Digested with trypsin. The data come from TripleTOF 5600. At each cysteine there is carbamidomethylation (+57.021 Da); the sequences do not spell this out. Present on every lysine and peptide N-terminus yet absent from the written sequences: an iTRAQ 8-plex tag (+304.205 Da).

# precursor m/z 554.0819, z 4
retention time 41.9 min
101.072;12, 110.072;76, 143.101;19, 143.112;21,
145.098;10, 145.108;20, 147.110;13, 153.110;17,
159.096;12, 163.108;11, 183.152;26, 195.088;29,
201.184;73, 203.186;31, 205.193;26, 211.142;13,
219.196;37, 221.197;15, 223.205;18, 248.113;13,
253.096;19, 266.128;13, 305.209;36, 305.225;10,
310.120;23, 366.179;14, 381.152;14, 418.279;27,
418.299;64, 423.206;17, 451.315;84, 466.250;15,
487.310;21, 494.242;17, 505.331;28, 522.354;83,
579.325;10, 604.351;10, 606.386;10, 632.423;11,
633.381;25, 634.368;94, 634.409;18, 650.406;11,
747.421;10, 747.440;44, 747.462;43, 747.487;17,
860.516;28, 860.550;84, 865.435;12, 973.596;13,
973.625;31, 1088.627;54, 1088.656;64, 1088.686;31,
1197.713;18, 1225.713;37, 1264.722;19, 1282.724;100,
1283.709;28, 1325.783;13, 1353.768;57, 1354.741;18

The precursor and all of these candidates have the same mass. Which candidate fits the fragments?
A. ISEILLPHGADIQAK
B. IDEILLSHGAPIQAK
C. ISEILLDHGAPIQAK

The answer is C. The b and y ions that match come to 10 for A, 10 for B and 13 for C.

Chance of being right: 99%
Ion assignments:
1282.724: b(9)+
634.368: b(3)+
451.315: y(1)+
860.550: b(5)+
522.354: y(2)+
110.072: Imm-H
418.299: b(1)+
1088.656: b(7)+
1353.768: b(10)+
747.462: b(4)+
1225.713: b(8)+
973.625: b(6)+
195.088: HG internal
505.331: b(2)+
633.381: y(3)-NH3+
487.310: b(2)-H2O+
253.096: DH internal
1264.722: b(9)-H2O+
1197.713: a(8)+
366.179: LDH internal
381.152: DHGA internal
1325.783: a(10)+
266.128: HGA internal
211.142: PI internal
101.072: Imm-Q
650.406: y(3)+
606.386: a(3)+
604.351: b(8)-H2O++